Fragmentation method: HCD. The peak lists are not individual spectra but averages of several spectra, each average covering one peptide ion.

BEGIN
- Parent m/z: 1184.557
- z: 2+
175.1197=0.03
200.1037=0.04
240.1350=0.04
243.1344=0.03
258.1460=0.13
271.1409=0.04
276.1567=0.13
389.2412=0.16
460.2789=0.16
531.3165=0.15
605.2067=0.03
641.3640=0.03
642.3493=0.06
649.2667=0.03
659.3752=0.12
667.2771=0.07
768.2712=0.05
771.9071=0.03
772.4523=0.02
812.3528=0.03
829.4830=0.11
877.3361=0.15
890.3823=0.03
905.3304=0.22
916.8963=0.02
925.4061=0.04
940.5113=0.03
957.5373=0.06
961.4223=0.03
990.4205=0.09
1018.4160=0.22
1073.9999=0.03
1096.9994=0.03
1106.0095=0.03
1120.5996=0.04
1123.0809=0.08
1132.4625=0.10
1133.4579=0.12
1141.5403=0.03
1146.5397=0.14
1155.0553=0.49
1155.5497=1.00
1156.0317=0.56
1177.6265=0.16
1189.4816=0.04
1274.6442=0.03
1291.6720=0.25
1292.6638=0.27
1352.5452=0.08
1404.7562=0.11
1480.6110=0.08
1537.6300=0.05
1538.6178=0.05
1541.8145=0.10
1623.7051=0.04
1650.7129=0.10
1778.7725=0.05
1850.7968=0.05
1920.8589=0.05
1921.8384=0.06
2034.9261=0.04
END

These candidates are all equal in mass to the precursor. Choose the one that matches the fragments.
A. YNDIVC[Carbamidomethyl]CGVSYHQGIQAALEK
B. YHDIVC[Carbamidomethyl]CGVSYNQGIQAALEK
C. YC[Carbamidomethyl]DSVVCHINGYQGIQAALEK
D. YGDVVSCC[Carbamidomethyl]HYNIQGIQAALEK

Option C: YC[Carbamidomethyl]DSVVCHINGYQGIQAALEK.

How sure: high, 99%
Fragment matches: 258.1460 (y2-H2O), 271.1409 (int QAA), 276.1567 (y2), 389.2412 (y3), 460.2789 (y4), 531.3165 (y5), 641.3640 (y6-H2O), 642.3493 (y6-NH3), 659.3752 (y6), 772.4523 (y7), 829.4830 (y8), 940.5113 (y9-NH3), 957.5373 (y9), 1120.5996 (y10), 1177.6265 (y11), 1274.6442 (y12-NH3), 1291.6720 (y12), 1292.6638 (y12 M+1), 1404.7562 (y13), 1541.8145 (y14)